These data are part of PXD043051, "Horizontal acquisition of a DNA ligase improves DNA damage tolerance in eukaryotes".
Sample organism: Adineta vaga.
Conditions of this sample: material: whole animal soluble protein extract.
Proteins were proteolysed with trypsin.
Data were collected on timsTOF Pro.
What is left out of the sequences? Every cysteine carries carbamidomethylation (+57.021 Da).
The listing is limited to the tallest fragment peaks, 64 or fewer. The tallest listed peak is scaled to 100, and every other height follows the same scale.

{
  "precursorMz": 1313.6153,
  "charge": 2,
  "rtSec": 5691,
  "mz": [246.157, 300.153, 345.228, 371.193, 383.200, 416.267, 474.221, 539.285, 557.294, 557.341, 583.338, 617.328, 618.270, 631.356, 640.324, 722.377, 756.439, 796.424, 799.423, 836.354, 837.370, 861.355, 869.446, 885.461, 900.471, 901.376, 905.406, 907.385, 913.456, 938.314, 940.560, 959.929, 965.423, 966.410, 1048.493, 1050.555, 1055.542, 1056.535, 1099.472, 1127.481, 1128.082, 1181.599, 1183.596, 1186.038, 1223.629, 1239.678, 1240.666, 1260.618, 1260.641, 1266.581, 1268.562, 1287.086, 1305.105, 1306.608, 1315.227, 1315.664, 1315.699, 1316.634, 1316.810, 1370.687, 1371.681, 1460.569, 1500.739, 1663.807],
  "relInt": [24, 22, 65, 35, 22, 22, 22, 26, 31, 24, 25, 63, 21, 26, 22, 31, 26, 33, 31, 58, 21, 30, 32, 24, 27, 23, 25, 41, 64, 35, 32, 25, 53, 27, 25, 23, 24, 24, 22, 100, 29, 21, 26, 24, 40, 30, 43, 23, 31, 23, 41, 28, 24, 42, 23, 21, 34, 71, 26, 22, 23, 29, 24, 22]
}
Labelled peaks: 246.157 = y2, 345.228 = y3, 836.354 = y7, 907.385 = y8, 1127.481 = y10, 557.294 = b6, 913.456 = b9, 1055.542 = b11, 1239.678 = b13, 1370.687 = b14, 539.285 = b6-H2O, 1305.105 = parent-NH3++, 300.153 = internal GEL, 371.193 = internal AGEL, 1371.681 = b14 iso1
Proposed peptide: SVAGELINEAALAMEYGASCEDVAR [80%]